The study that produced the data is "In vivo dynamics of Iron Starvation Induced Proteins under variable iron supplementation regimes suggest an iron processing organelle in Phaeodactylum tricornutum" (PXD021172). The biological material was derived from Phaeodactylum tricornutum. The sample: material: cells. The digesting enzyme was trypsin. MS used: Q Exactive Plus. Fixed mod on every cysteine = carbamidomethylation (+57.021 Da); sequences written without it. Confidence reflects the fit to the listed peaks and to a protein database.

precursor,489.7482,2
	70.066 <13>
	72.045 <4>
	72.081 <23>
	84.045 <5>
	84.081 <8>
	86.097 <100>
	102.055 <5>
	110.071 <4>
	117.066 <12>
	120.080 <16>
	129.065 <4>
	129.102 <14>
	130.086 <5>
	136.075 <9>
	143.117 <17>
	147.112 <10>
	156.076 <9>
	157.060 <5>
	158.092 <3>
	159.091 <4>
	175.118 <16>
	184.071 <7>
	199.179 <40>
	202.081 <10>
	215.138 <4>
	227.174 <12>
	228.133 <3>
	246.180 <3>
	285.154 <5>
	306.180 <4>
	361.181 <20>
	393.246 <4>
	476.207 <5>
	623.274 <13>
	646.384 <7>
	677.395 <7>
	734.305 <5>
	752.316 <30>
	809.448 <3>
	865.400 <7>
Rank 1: LLEFDGER
Posterior probability: 0.99
Precursor mass error: +0.0 ppm | Explained intensity: 58% | Bond coverage: 6 of 7 | Source protein: Uncharacterized protein (PHATRDRAFT_20773, B7G130) | Taxon: Phaeodactylum tricornutum | Measured neutral mass: 977.482 Da | Residues the ladder does not order: G6-E7
Fragment ions: [(175.118, "y1"), (361.181, "y3"), (476.207, "y4"), (623.274, "y5"), (752.316, "y6"), (865.400, "y7"), (227.174, "b2"), (158.092, "y1-NH3"), (734.305, "y6-H2O"), (199.179, "a2"), (84.045, "immonium E-H2O"), (86.097, "immonium L/I"), (102.055, "immonium E"), (120.080, "immonium F")]